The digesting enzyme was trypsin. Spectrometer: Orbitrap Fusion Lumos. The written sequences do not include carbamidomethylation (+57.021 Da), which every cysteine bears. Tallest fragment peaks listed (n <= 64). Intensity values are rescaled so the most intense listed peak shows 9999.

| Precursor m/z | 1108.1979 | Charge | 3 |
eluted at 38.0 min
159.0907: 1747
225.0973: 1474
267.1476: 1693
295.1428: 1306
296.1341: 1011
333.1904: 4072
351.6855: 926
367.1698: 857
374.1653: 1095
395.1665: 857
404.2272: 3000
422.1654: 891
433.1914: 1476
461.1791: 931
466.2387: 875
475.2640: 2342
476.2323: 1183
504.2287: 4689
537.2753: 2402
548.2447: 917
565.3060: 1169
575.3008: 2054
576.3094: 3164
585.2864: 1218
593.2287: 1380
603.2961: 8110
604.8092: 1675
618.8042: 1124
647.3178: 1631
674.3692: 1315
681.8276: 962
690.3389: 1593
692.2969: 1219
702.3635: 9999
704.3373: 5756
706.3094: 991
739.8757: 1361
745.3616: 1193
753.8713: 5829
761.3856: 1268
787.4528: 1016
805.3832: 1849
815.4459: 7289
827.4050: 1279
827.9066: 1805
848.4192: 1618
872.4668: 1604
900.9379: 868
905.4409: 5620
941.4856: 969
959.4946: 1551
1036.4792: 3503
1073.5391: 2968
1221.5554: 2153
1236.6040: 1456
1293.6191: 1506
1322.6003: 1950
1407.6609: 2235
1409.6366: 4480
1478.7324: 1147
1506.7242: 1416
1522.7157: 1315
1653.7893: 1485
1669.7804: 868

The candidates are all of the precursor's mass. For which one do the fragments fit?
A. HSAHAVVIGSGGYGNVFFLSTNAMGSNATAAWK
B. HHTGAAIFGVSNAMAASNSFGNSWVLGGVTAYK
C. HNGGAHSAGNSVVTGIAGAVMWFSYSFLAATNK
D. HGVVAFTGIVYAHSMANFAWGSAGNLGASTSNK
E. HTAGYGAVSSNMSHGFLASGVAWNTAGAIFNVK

A, that is, HSAHAVVIGSGGYGNVFFLSTNAMGSNATAAWK. b and y ions matched to peaks: 36 for A, 2 for B, 2 for C, 0 for D and 2 for E.

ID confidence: 99%
Matched peaks: 702.3635: b7, 603.2961: b6, 815.4459: b8, 753.8713: b16++, 704.3373: b15++, 905.4409: y9, 504.2287: b5, 1409.6366: y14, 333.1904: y2, 1036.4792: y10, 576.3094: y5, 404.2272: y3, 1073.5391: b12, 537.2753: b12++, 475.2640: y4, 1407.6609: b15, 1221.5554: y12, 575.3008: a6, 1322.6003: y13, 827.9066: b17++ 13C, 159.0907: imm. W, 267.1476: int(FF-CO), 647.3178: b14++, 848.4192: y8, 872.4668: b9, 959.4946: b10, 1293.6191: b14, 1653.7893: b17, 433.1914: b4, 225.0973: b2, 1236.6040: b13, 1506.7242: b16, 674.3692: a7, 1522.7157: y15, 295.1428: int(FF), 827.4050: b17++, 761.3856: y7, 585.2864: b6-H2O, 745.3616: b16-NH3++, 476.2323: a5, 1478.7324: a16, 618.8042: b13++, 374.1653: int(STNA), 787.4528: a8, 296.1341: b3, 941.4856: b10-H2O, 351.6855: b7++, 900.9379: b18++, 1669.7804: y16, 367.1698: int(SAHA)